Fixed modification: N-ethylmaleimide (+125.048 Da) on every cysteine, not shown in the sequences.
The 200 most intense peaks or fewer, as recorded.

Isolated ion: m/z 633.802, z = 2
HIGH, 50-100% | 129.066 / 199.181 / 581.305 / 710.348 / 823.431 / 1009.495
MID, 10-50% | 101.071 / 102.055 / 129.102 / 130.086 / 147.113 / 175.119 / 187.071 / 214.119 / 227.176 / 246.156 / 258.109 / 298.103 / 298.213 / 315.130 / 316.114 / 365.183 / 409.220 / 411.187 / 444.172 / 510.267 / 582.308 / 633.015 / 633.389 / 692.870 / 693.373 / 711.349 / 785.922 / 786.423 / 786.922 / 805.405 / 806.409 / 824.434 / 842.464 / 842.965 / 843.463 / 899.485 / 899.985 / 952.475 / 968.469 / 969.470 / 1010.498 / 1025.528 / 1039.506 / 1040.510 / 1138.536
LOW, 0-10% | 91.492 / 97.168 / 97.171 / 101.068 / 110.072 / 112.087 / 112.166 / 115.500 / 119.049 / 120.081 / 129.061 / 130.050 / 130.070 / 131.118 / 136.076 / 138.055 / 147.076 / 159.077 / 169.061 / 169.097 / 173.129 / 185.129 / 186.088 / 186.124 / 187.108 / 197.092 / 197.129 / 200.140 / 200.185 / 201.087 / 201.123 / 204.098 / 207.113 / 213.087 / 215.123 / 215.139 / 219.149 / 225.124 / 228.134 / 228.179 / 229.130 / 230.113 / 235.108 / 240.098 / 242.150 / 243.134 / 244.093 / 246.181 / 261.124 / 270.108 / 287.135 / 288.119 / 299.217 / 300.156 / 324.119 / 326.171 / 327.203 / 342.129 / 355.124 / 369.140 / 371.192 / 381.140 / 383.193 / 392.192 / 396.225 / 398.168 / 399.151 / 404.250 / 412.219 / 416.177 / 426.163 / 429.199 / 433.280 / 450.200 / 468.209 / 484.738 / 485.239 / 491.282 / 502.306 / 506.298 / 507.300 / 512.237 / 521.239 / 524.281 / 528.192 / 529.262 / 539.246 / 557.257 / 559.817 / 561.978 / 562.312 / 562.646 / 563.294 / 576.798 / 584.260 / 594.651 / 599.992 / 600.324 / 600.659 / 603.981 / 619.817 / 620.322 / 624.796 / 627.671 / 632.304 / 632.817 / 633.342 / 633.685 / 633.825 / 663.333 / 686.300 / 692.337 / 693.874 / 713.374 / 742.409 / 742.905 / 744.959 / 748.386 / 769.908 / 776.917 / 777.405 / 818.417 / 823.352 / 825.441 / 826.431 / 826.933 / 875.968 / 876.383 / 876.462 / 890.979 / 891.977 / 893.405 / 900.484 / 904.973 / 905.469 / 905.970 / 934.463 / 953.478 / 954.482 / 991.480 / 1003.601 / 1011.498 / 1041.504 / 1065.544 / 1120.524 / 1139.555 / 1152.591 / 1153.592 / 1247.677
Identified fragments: 175.119 (y1 +R), 246.156 (y2 +A), 409.220 (y3 +Y), 510.267 (y4 +T), 581.305 (y5 +A), 710.348 (y6 +E), 823.431 (y7 +L), 412.219 (y7++), 952.475 (y8 +E), 1009.495 (y9 +G), 1138.536 (y10 +E), 129.066 (b2 +GA), 258.109 (b3 +E), 315.130 (b4 +G), 444.172 (b5 +E), 557.257 (b6 +L), 686.300 (b7 +E), 229.130 (y2-NH3), 392.192 (y3-NH3), 563.294 (y5-H2O), 692.337 (y6-H2O), 934.463 (y8-H2O), 991.480 (y9-H2O), 1120.524 (y10-H2O), 240.098 (b3-H2O), 426.163 (b5-H2O), 539.246 (b6-H2O), 101.071 (a2), 230.113 (a3), 287.135 (a4), 416.177 (a5), 529.262 (a6), 624.796 (precursor-H2O++), 159.077 (int. EG-CO), 169.061 (int. EG-H2O), 187.071 (int. EG), 201.087 (int. AE), 207.113 (int. YA-CO), 215.139 (int. EL-CO), 225.124 (int. EL-H2O), 235.108 (int. YA), 243.134 (int. EL), 298.103 (int. EGE-H2O), 300.156 (int. GEL), 316.114 (int. EGE), 429.199 (int. EGEL), 102.055 (Imm-E), 112.087 (Imm-R-NH3), 136.076 (Imm-Y), 130.070 (b2 iso1), 582.308 (y5 iso1), 711.349 (y6 iso1), 824.434 (y7 iso1), 825.441 (y7 iso2), 953.478 (y8 iso1), 1010.498 (y9 iso1), 1011.498 (y9 iso2)
Assignment: GAEGELEATYAR
Chance of being right: 99%
PTMs: none; Formula: C53H83N15O21; Calculated monoisotopic mass: 1265.5888 Da; Intensity explained: 48%; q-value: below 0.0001; Protein: Phosphatidylinositol-3-phosphatase SAC1 (Sac1, Q9W0I6); Position in protein: 311-322; Species: Drosophila melanogaster; Residues whose order the peaks leave open: G1-A2
Apparently also in the isolation window: VNLSVHEDKNRVPYVK (3+, m/z 633.01): 147.113 (y1), 214.119 (b2), 246.181 (y2), 327.203 (b3), 506.298 (y4), 1003.601 (y8), 1247.677 (y10)

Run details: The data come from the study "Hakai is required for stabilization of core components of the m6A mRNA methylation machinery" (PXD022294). Source organism: Drosophila melanogaster. The sample: strain: S2R+; material: cells; genotype: control knockdown (lacZ dsRNA). Proteins were cut into peptides with trypsin. MS instrument: Q Exactive Plus | fragmentation: HCD.